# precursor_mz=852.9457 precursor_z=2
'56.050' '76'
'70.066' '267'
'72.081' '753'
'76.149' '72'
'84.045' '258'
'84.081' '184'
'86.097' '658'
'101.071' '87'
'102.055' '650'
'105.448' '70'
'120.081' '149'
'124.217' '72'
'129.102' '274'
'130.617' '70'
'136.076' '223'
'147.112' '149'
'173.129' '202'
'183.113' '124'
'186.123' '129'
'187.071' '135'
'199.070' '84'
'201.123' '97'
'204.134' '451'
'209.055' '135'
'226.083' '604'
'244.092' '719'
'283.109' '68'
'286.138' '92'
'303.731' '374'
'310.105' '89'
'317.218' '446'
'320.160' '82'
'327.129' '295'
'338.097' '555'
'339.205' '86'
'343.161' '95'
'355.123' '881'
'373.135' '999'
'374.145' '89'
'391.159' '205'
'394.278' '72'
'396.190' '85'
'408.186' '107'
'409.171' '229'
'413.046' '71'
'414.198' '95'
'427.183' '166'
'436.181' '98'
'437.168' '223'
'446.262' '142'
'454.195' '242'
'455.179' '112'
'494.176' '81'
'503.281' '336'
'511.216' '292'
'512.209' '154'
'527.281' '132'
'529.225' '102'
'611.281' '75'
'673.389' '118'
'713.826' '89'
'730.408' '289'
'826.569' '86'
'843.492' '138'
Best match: ENEVGVYALGGLGEIGK
Certainty: almost certain, 99%
Mods: none | Elemental formula: C75H121N19O26 | Calculated mass: 1703.8730 Da | Error: +2.2 ppm | Intensity explained: 66% | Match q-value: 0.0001 | Observed mass: 1703.877 Da | Order not shown by the fragments: E1-N2, V4-G5, V6-A8, G11-L12
Identified fragments: 72.081 V immonium; 84.045 E-H2O immonium; 84.081 K-NH3 immonium; 86.097 L/I immonium; 102.055 a1; 129.102 y1-H2O; 136.076 Y immonium; 147.112 y1; 186.123 y2-H2O; 187.071 internal GE; 204.134 y2; 226.083 b2-H2O; 244.092 b2; 286.138 internal EVG; 317.218 y3; 320.160 internal GVY; 343.161 internal NEV; 355.123 b3-H2O; 373.135 b3; 446.262 y4; 454.195 b4-H2O; 455.179 b4-NH3; 503.281 y5; 511.216 b5-H2O; 529.225 b5; 673.389 y7; 730.408 y8; 843.492 y9

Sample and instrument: The sample under study is from Fructobacillus tropaeoli. The sample: strain: CRL 2034; material: cell-free extract; medium: MRSf; time: 24 h growth; extract: size-exclusion chromatography selenium peak fraction, trypsin digest. Proteolysis was carried out with trypsin. Note that the data were acquired on Q Exactive HF with HCD fragmentation.